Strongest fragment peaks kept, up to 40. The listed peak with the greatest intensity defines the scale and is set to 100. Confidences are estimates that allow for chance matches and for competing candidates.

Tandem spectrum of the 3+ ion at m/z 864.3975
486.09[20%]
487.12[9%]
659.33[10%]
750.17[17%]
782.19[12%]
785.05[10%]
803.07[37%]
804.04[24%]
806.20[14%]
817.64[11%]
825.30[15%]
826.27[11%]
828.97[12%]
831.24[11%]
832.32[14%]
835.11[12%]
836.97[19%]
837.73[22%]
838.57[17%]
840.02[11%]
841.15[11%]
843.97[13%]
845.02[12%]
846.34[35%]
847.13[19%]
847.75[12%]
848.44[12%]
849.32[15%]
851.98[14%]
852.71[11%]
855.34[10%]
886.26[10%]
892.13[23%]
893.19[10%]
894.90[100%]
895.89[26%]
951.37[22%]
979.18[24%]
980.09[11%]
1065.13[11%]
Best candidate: YYDTFLPFLLEAC(+57.02)NDENPDVR
P(correct): 0.90
Alternatives: nothing close
Molecular formula: C117H167N27O38S
Theoretical neutral mass: 2590.1686 Da
Matched intensity: 37%
Backbone bonds with an ion: 5 of 20
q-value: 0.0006
Fragment annotation:
486.09  y4
785.05  b6-H2O
803.07  b6
804.04  b6 13C
843.97  y7
846.34  y14++
894.90  y15++
951.37  y16++

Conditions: Cleaved with trypsin. The fragments were produced by CID. MS2 resolution: low (0.5 m/z tolerance).